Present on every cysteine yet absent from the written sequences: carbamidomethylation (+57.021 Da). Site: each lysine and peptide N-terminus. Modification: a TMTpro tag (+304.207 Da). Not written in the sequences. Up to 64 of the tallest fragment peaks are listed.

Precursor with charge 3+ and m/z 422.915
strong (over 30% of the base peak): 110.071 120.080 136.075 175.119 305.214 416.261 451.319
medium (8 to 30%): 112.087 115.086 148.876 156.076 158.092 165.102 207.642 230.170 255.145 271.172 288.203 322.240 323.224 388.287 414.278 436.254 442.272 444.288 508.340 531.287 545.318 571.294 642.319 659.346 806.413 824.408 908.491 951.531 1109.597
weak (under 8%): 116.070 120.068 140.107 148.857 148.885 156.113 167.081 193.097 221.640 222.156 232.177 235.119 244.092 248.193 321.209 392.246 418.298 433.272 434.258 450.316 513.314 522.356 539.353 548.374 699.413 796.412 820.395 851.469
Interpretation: RFQDGAIR
Reliability: very high
Elemental formula: C49[13C]7H92N16[15N]2O15 | Calculated monoisotopic mass: 1265.7165 Da | Bonds covered: 7 of 7 | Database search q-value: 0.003 | Protein: Nucleolar protein 6 (Nol6, Q8R5K4) | Position in protein: 597-604 | Organism: Mus musculus | Precursor neutral mass: 1265.723 Da | Order taken from the database: none
Labelled peaks: 112.087 imm. R-NH3 | 120.080 imm. F | 158.092 y(1)-NH3 | 175.119 y(1) | 244.092 internal DGA | 288.203 y(2) | 305.214 tag ion | 416.261 y(4) | 531.287 y(5) | 642.319 y(6)-NH3 | 659.346 y(6) | 806.413 y(7) | 851.469 b(4) | 908.491 b(5)

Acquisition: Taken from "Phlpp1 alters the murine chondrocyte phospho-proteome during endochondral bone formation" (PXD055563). The sample under study is from Mus musculus. Cell lysis in SDS/TEAB, S-trap trypsin digestion, TMTpro labelling, basic pH fractionation into 12 concatenated fractions; part analysed as total proteome, rest Fe-NTA phosphopeptide enriched; nanoLC C18 120 min gradient, Orbitrap Eclipse DDA. Sample conditions: material: chondrocytes; extract: total protein (unenriched); fraction: 01. The sample was digested using trypsin.